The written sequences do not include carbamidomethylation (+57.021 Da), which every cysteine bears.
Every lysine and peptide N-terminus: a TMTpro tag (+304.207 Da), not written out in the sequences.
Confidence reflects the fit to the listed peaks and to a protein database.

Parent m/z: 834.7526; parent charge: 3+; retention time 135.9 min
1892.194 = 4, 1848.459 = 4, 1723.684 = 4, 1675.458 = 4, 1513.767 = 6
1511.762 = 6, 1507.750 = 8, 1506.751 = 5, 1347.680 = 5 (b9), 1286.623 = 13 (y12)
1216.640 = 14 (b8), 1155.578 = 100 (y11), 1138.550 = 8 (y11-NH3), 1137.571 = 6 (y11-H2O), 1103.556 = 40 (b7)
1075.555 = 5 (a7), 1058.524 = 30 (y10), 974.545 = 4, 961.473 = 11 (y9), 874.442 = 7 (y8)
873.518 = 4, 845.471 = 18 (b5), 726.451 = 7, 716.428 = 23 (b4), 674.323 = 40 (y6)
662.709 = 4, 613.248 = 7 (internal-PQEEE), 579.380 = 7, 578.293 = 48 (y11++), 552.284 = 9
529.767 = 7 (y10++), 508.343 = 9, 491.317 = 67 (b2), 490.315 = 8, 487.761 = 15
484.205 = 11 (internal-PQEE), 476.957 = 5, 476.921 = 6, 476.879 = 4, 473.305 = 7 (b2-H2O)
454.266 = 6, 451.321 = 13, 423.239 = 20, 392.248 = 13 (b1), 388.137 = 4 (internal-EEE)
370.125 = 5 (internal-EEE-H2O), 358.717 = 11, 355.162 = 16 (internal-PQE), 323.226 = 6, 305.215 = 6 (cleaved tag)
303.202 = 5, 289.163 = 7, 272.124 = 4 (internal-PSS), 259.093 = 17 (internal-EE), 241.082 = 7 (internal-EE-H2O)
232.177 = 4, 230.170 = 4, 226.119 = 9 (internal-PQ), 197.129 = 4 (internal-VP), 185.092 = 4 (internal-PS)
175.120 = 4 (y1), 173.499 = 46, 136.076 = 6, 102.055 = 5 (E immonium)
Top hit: SVPQEEEIMPPSSLPSNNSR - firm
Elemental formula: C99[13C]7H173N27[15N]2O38S
Monoisotopic mass: 2501.2393 Da
Intensity explained: 69%
Bond coverage: 12 of 19
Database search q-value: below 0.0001
From protein: Fragile X messenger ribonucleoprotein 1 (Fmr1, P35922)

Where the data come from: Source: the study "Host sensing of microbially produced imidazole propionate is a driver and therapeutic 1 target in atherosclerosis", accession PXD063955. Species: Mus musculus. The digestion used trypsin. Precursors were fragmented using HCD; instrument: Orbitrap Fusion.